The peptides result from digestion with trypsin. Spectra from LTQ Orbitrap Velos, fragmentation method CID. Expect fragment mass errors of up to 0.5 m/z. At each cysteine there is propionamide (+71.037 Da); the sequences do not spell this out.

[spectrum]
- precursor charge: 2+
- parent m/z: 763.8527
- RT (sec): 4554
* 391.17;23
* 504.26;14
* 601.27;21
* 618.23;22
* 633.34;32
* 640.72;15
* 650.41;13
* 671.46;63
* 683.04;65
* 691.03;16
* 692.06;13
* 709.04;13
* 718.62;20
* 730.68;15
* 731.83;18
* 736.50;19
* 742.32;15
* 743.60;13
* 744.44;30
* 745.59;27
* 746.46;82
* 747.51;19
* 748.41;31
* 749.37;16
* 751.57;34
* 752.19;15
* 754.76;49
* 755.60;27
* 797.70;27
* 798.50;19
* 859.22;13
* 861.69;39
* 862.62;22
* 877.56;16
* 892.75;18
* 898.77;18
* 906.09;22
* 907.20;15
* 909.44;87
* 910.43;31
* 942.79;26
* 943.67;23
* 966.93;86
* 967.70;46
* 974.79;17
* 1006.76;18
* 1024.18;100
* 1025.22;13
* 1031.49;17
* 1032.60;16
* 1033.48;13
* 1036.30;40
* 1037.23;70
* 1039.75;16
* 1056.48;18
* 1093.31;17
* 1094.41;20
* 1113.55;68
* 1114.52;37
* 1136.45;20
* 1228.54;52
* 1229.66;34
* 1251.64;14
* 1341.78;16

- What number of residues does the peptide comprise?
  The peptide has 13 residues.

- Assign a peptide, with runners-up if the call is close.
  ANLDGFFEELDEK, probability 0.99

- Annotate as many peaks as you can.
  y3 at 391.17, y4 at 504.26, b6-NH3 at 601.27, b6 at 618.23, y5 at 633.34, y11^2 at 671.46, prec-H2O^2 at 754.76, y7 at 909.44, y7+i at 910.43, y8 at 1056.48, y9 at 1113.55, y9+i at 1114.52, b10 at 1136.45, y10 at 1228.54, y10+i at 1229.66, b11 at 1251.64, y11 at 1341.78

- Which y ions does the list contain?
  y3, y4, y5, y7, y8, y9, y10 and y11.

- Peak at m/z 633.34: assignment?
  Peak m/z 633.34 -> y5: the last 5 residues (ELDEK), charge 1+.

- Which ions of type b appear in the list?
  b6, b10 and b11.

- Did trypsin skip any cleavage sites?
  None were missed.